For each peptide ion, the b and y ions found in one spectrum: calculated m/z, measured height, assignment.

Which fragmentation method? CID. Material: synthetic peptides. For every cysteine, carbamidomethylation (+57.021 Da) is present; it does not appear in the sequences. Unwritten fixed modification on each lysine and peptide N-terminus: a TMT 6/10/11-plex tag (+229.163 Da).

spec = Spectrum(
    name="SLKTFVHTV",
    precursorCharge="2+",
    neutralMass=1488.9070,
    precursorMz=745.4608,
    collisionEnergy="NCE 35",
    peak_list={636.40: (999, "b(7)²⁺"), 567.87: (579, "b(6)²⁺"), 686.92: (519, "b(8)²⁺"), 1134.73: (440, "b(6)"), 518.33: (280, "b(5)²⁺"), 1035.66: (160, "b(5)"), 356.19: (90, "y(3)"), 787.54: (70, "b(3)"), 444.80: (50, "b(4)²⁺"), 317.20: (40, "b(1)"), 430.29: (40, "b(2)"), 888.59: (40, "b(4)"), 1060.64: (40, "y(7)"), 703.38: (30, "y(6)"), 301.67: (20, "y(5)²⁺"), 602.33: (20, "y(5)"), 1173.72: (20, "y(8)"), 455.26: (10, "y(4)"), 530.82: (10, "y(7)²⁺"), 587.36: (10, "y(8)²⁺"), 1271.79: (10, "b(7)")}
)

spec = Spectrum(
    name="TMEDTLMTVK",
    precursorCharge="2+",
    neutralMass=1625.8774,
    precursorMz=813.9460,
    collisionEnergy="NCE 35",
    peak_list={706.33: (999, "b(4)"), 921.56: (819, "y(6)"), 707.43: (490, "y(4)"), 376.28: (360, "y(1)"), 920.46: (330, "b(6)"), 576.39: (270, "y(3)"), 1051.50: (240, "b(7)"), 1036.59: (200, "y(7)"), 591.30: (190, "b(3)"), 475.34: (160, "y(2)"), 1296.67: (160, "y(9)"), 1152.55: (130, "b(8)"), 1165.63: (120, "y(8)"), 331.22: (110, "b(1)"), 462.26: (80, "b(2)"), 820.52: (80, "y(5)"), 1251.62: (60, "b(9)"), 807.38: (20, "b(5)")}
)

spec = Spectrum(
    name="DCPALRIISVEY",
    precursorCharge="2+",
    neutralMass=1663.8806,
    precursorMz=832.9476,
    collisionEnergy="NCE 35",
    peak_list={742.41: (999, "b(11)²⁺"), 628.36: (220, "b(9)²⁺"), 1320.70: (210, "y(11)"), 345.20: (170, "b(1)"), 677.89: (150, "b(10)²⁺"), 1160.67: (150, "y(10)"), 584.84: (130, "b(8)²⁺"), 471.76: (100, "b(6)²⁺"), 505.23: (100, "b(2)"), 673.32: (90, "b(4)"), 528.30: (70, "b(7)²⁺"), 786.40: (60, "b(5)"), 1168.67: (40, "b(8)"), 879.49: (30, "y(7)"), 992.58: (30, "y(8)"), 1063.61: (30, "y(9)"), 1255.70: (30, "b(9)"), 942.50: (20, "b(6)"), 1055.59: (20, "b(7)"), 1354.77: (20, "b(10)"), 311.12: (10, "y(2)"), 610.31: (10, "y(5)"), 660.85: (10, "y(11)²⁺")}
)

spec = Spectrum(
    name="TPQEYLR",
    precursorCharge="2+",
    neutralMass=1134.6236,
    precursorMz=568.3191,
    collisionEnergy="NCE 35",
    peak_list={805.42: (999, "y(6)"), 685.37: (729, "b(4)"), 331.22: (519, "b(1)"), 451.27: (509, "y(3)"), 848.44: (360, "b(5)"), 961.52: (340, "b(6)"), 175.12: (160, "y(1)"), 556.33: (80, "b(3)"), 288.20: (50, "y(2)"), 708.37: (30, "y(5)"), 403.21: (20, "y(6)²⁺"), 580.31: (20, "y(4)"), 428.27: (10, "b(2)")}
)

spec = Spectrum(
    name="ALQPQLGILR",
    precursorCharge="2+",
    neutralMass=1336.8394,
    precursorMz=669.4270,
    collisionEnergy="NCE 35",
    peak_list={796.50: (999, "y(7)"), 542.35: (849, "b(3)"), 1037.65: (350, "y(9)"), 414.29: (320, "b(2)"), 301.21: (310, "b(1)"), 924.56: (310, "y(8)"), 937.57: (200, "b(7)"), 767.46: (180, "b(5)"), 1050.65: (160, "b(8)"), 1163.73: (150, "b(9)"), 880.55: (130, "b(6)"), 458.31: (60, "y(4)"), 571.39: (40, "y(5)"), 288.20: (20, "y(2)"), 639.40: (20, "b(4)"), 699.45: (20, "y(6)"), 401.29: (10, "y(3)")}
)

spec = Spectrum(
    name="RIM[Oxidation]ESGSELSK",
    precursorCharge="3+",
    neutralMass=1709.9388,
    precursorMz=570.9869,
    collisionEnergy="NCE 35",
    peak_list={463.31: (999, "y(2)"), 376.28: (428, "y(1)"), 576.39: (428, "y(3)"), 792.47: (428, "y(5)"), 624.83: (285, "b(9)²⁺"), 668.34: (143, "b(10)²⁺")}
)